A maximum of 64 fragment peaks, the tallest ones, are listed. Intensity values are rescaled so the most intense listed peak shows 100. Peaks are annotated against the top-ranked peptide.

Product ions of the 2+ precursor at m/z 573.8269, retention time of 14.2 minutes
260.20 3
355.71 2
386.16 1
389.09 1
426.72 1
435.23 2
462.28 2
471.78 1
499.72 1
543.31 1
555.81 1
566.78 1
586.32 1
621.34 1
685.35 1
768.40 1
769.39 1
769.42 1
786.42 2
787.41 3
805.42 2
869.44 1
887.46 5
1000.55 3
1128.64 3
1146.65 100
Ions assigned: 260.20 y2, 786.42 b8, 887.46 b9, 1000.55 b10, 768.40 b8-18, 769.39 b8-17, 869.44 b9-18, 435.23 b9-18^2, 1146.65 prec
Putative peptide: RETGAVATTLK
Certainty: 90%
Formula: C48H87N15O17
Error: -1.0 ppm
Bond coverage: 3 of 10
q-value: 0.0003
Protein's organism: Caulobacter vibrioides
Neutral mass: 1145.639 Da
Order taken from the database: R1-T8

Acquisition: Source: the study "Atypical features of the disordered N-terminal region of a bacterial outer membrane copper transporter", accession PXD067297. The specimen is from Caulobacter vibrioides NA1000. Conditions of this sample: strain: NA1000; medium: PYE. Protease: trypsin. Instrument | timsTOF Pro.